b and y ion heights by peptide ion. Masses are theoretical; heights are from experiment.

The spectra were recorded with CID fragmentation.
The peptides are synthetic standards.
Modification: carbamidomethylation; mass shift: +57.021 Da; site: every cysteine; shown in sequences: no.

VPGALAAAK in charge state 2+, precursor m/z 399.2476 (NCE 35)
147.113	4	y1
180.616	1	y4(2+)
197.128	32	b2
218.150	2	y2
237.158	1	y5(2+)
254.150	2	b3
272.676	1	y6(2+)
289.187	2	y3
301.187	2	y7(2+)
325.187	9	b4
349.713	999	y8(2+)
360.224	7	y4
438.271	3	b5
473.308	18	y5
509.308	1	b6
544.345	6	y6
580.345	3	b7
601.367	149	y7
651.382	6	b8
698.420	62	y8

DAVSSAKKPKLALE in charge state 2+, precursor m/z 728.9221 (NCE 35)
261.145	27	y2
286.140	60	b3
330.172	2	b7(2+)
332.182	11	y3
373.172	30	b4
394.219	2	b8(2+)
445.266	25	y4
460.204	15	b5
463.805	7	y8(2+)
499.324	12	y9(2+)
506.793	35	b10(2+)
531.241	46	b6
542.840	53	y10(2+)
563.335	70	b11(2+)
573.361	29	y5
586.356	215	y11(2+)
598.854	241	b12(2+)
635.890	88	y12(2+)
655.396	999	b13(2+)
659.336	15	b7
670.413	365	y6
671.409	260	y13(2+)
787.431	165	b8
798.508	239	y7
884.484	13	b9
926.603	166	y8
997.640	103	y9
1012.579	67	b10
1084.672	85	y10
1125.663	51	b11
1171.704	137	y11
1196.700	30	b12
1270.773	7	y12
1309.784	5	b13
1341.810	1	y13

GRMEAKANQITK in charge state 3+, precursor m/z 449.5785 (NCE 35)
147.113	141	y1
173.089	10	b3(2+)
181.126	6	y3(2+)
214.130	129	b2
237.610	6	b4(2+)
245.155	8	y4(2+)
248.160	186	y2
273.129	16	b5(2+)
302.177	23	y5(2+)
337.176	18	b6(2+)
337.695	69	y6(2+)
361.245	74	y3
372.695	342	b7(2+)
401.743	138	y7(2+)
429.716	178	b8(2+)
474.213	999	b4
489.303	103	y4
493.745	107	b9(2+)
501.783	18	y9(2+)
545.250	681	b5
550.287	216	b10(2+)
567.303	106	y10(2+)
600.811	401	b11(2+)
603.346	287	y5
645.353	379	y11(2+)
673.345	225	b6
674.383	698	y6
744.382	138	b7
802.478	18	y7
858.425	7	b8
873.515	7	y8
986.484	5	b9
1002.558	2	y9

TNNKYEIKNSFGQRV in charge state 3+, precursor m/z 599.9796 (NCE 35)
216.098	110	b2
230.137	3	y4(2+)
274.187	25	y2
303.672	17	y5(2+)
311.153	8	b5(2+)
330.141	26	b3
347.188	7	y6(2+)
375.674	6	b6(2+)
402.246	38	y3
404.209	29	y7(2+)
432.217	10	b7(2+)
458.236	48	b4
459.267	494	y4
468.257	197	y8(2+)
496.264	94	b8(2+)
524.799	514	y9(2+)
553.285	208	b9(2+)
596.801	1	b10(2+)
606.336	307	y5
621.299	85	b5
670.852	410	y11(2+)
693.368	558	y6
734.899	296	y12(2+)
750.342	392	b6
762.876	19	b13(2+)
791.920	278	y13(2+)
807.411	999	y7
840.926	69	b14(2+)
848.942	50	y14(2+)
863.426	458	b7
935.506	59	y8
991.521	90	b8
1048.590	19	y9
1105.564	4	b9
1177.632	9	y10
1192.596	2	b10
1340.696	6	y11

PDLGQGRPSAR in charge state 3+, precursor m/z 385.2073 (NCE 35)
167.098	8	y3(2+)
175.119	29	y1
213.087	169	b2
215.624	6	y4(2+)
293.675	9	y5(2+)
322.185	30	y6(2+)
326.171	60	b3
333.188	40	y3
411.217	17	b8(2+)
414.725	374	y8(2+)
430.241	38	y4
454.733	16	b9(2+)
471.267	556	y9(2+)
490.251	21	b10(2+)
511.251	34	b5
528.781	999	y10(2+)
568.273	6	b6
586.342	4	y5
771.422	5	y7

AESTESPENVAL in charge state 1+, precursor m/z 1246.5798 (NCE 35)
416.250	1	y4
518.209	6	b5
545.293	2	y5
605.241	19	b6
642.346	260	y6
702.294	9	b7
729.378	92	y7
831.337	42	b8
858.420	17	y8
945.380	68	b9
959.468	16	y9
1044.448	999	b10
1046.500	52	y10
1115.485	431	b11
1175.543	17	y11

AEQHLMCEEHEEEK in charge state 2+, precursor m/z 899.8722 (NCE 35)
276.155	94	y2
405.198	56	y3
465.196	46	y7(2+)
466.204	67	b4
534.241	132	y4
564.726	17	b9(2+)
579.289	668	b5
667.274	39	y10(2+)
671.299	480	y5
710.329	330	b6
735.803	563	y11(2+)
762.298	233	b12(2+)
799.832	539	y12(2+)
800.342	239	y6
826.819	609	b13(2+)
870.360	109	b7
929.385	244	y7
999.402	234	b8
1089.415	284	y8
1128.445	556	b9
1220.456	999	y9
1265.504	234	b10
1333.540	613	y10
1523.589	269	b12
1652.632	64	b13

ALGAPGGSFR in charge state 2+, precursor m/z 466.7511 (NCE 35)
175.119	11	y1
185.128	73	b2
242.150	108	b3
262.135	2	y5(2+)
310.661	63	y6(2+)
313.187	355	b4
322.187	5	y2
374.690	18	y8(2+)
409.219	9	y3
410.240	12	b5
431.233	35	y9(2+)
467.261	1	b6
523.262	15	y5
524.283	5	b7
611.315	4	b8
620.315	999	y6
691.352	14	y7
748.374	300	y8
758.383	3	b9

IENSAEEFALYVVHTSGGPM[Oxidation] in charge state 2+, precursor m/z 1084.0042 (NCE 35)
320.127	25	y3
357.177	7	b3
377.149	67	y4
444.209	14	b4
464.181	54	y5
515.246	24	b5
532.247	6	y10(2+)
565.229	62	y6
624.308	5	y12(2+)
644.289	32	b6
697.842	10	y13(2+)
702.288	421	y7
762.364	12	y14(2+)
773.331	56	b7
801.356	431	y8
852.417	5	b15(2+)
862.403	59	y16(2+)
900.424	897	y9
905.919	12	y17(2+)
920.400	80	b8
924.444	12	b17(2+)
952.955	48	b18(2+)
962.941	32	y18(2+)
991.437	257	b9
1001.481	64	b19(2+)
1027.462	26	y19(2+)
1063.488	999	y10
1104.521	169	b10
1176.572	438	y11
1247.609	412	y12
1267.584	312	b11
1366.652	227	b12
1394.677	238	y13
1465.721	154	b13
1523.720	123	y14
1602.780	71	b14
1652.762	81	y15
1703.828	58	b15
1723.800	25	y16
1790.859	170	b16
1810.832	19	y17
1847.881	122	b17
1904.902	148	b18
1924.875	6	y18

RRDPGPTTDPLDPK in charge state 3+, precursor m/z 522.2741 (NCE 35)
147.113	1	y1
157.108	1	b2(2+)
214.622	17	b3(2+)
236.642	1	y4(2+)
244.166	150	y2
263.148	1	b4(2+)
285.168	1	y5(2+)
291.659	1	b5(2+)
313.210	2	b2
340.185	1	b6(2+)
359.193	1	y3
390.709	1	b7(2+)
393.206	1	y7(2+)
428.236	20	b3
441.233	1	b8(2+)
443.729	1	y8(2+)
472.277	1	y4
492.256	2	y9(2+)
498.746	160	b9(2+)
525.289	1	b4
547.273	2	b10(2+)
569.293	64	y11(2+)
569.329	64	y5
582.311	1	b5
603.815	6	b11(2+)
661.328	999	b12(2+)
679.363	1	b6
684.356	1	y6
709.855	1	b13(2+)
780.411	1	b7
785.404	1	y7
881.459	1	b8
886.452	1	y8
983.504	1	y9
996.486	1	b9
1040.526	1	y10
1137.579	7	y11

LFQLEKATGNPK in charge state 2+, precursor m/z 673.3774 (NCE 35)
244.166	278	y2
261.160	170	b2
294.161	2	y6(2+)
358.208	106	y3
380.224	9	b6(2+)
389.218	443	b3
415.230	204	y4
422.730	11	y8(2+)
466.266	23	b8(2+)
479.272	37	y9(2+)
502.302	209	b4
516.278	435	y5
543.301	981	y10(2+)
551.798	30	b10(2+)
587.315	903	y6
600.325	84	b11(2+)
616.835	748	y11(2+)
631.345	282	b5
715.410	999	y7
759.440	71	b6
830.477	259	b7
844.452	964	y8
931.525	240	b8
957.536	983	y9
988.546	56	b9
1085.595	540	y10
1102.589	550	b10
1199.642	18	b11
1232.663	10	y11

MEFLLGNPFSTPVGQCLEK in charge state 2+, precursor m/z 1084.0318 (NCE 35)
389.239	11	y3
408.159	45	b3
516.263	4	y9(2+)
521.243	42	b4
549.270	78	y4
633.313	2	y11(2+)
634.327	76	b5
677.329	29	y5
681.840	19	y12(2+)
691.348	58	b6
734.350	240	y6
767.372	19	y14(2+)
805.391	135	b7
823.914	54	y15(2+)
833.419	18	y7
880.456	105	y16(2+)
902.444	27	b8
930.471	999	y8
953.990	61	y17(2+)
1018.512	24	y18(2+)
1031.519	354	y9
1049.512	137	b9
1118.551	246	y10
1136.544	80	b10
1237.592	167	b11
1265.620	47	y11
1334.645	8	b12
1362.672	847	y12
1433.713	82	b13
1476.715	129	y13
1490.735	9	b14
1533.737	368	y14
1618.793	34	b15
1646.821	64	y15
1759.905	5	y16
1778.824	9	b16
1891.908	9	b17

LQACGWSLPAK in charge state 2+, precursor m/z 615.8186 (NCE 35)
218.150	15	y2
242.150	226	b2
258.163	2	y5(2+)
313.187	77	b3
315.203	318	y3
351.203	1	y6(2+)
428.287	98	y4
473.218	46	b4
495.247	32	y9(2+)
515.319	205	y5
530.239	29	b5
559.277	113	y10(2+)
701.398	46	y6
716.318	75	b6
758.420	149	y7
803.350	52	b7
916.435	233	b8
918.450	238	y8
989.487	999	y9
1013.487	8	b9
1084.524	35	b10
1117.546	4	y10

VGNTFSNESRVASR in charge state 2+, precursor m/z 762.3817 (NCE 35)
262.151	100	y2
271.140	66	b3
333.188	210	y3
372.188	85	b4
432.257	442	y4
459.741	83	y8(2+)
503.257	143	y9(2+)
519.256	408	b5
546.757	55	b10(2+)
576.791	235	y10(2+)
588.358	105	y5
596.291	40	b11(2+)
606.288	32	b6
627.315	283	y11(2+)
675.326	999	b13(2+)
675.390	999	y6
684.337	296	y12(2+)
712.847	264	y13(2+)
720.331	35	b7
804.432	94	y7
849.374	152	b8
918.475	74	y8
936.406	32	b9
1005.507	109	y9
1092.507	441	b10
1152.576	47	y10
1191.575	140	b11
1253.623	7	y11
1262.612	196	b12
1349.644	407	b13
1367.666	310	y12
1424.688	2	y13